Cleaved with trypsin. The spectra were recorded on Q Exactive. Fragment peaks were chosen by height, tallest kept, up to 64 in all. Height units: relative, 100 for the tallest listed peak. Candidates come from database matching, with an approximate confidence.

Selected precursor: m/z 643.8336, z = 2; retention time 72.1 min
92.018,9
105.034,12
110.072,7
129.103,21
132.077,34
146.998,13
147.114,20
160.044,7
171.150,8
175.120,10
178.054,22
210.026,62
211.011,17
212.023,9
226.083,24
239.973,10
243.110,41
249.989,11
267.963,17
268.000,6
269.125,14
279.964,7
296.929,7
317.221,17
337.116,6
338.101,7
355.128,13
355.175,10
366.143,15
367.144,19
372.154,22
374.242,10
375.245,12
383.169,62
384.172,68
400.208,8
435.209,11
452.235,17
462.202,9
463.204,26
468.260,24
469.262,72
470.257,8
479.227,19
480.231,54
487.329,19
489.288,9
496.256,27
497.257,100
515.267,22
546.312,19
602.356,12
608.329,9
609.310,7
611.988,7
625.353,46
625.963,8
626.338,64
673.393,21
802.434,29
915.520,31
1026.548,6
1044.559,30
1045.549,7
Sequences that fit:
* NQELEADGIGIK [99%]
PTMs: none
Mass error: +1.0 ppm
Explained intensity: 22%
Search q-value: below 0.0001
Observed mass: 1285.653 Da
Assigned peaks: 147.114 y1+, 317.221 y3+, 487.329 y5+, 602.356 y6+, 673.393 y7+, 802.434 y8+, 915.520 y9+, 1044.559 y10+, 243.110 b2+, 372.154 b3+, 129.103 y1-H2O+, 1026.548 y10-H2O+, 226.083 b2-NH3+, 355.128 b3-NH3+